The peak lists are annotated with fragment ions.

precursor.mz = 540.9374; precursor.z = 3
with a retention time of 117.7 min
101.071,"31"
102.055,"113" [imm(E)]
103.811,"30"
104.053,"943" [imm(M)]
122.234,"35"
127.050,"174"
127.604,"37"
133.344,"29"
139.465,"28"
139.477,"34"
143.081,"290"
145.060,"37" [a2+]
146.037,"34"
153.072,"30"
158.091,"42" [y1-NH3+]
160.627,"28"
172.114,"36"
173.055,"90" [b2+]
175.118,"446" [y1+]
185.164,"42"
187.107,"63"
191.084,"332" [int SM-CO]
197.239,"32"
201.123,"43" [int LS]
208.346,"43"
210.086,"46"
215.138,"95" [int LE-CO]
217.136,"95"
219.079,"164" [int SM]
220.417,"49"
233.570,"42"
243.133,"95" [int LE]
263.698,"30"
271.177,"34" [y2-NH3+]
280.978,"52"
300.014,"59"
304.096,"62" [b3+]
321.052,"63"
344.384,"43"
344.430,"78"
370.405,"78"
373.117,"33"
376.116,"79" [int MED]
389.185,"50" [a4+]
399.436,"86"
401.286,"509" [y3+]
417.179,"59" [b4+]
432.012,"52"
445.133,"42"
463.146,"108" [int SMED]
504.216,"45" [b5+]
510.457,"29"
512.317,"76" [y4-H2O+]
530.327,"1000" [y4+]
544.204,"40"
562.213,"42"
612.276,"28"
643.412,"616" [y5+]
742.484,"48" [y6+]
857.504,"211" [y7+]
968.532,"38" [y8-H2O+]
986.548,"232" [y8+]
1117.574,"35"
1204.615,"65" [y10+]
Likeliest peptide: GDMLSMEDVLEILR 0.99
Mods: none
Elemental formula: C68H117N17O24S2
Explained intensity: 74%
Bond coverage: 11 of 13
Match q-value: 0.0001
Protein: Septum site-determining protein MinD (minD, P0AEZ5)
Position in protein: 191-204
Precursor neutral mass: 1619.790 Da
Order not shown by the fragments: G1-D2

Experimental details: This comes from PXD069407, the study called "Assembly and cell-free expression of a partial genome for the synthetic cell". Recorded for this sample: material: cell-free expression reaction (PURE system); time: 16 h at 37 °C; extract: tryptic digest. The protease used was trypsin. Instrument: Q Exactive.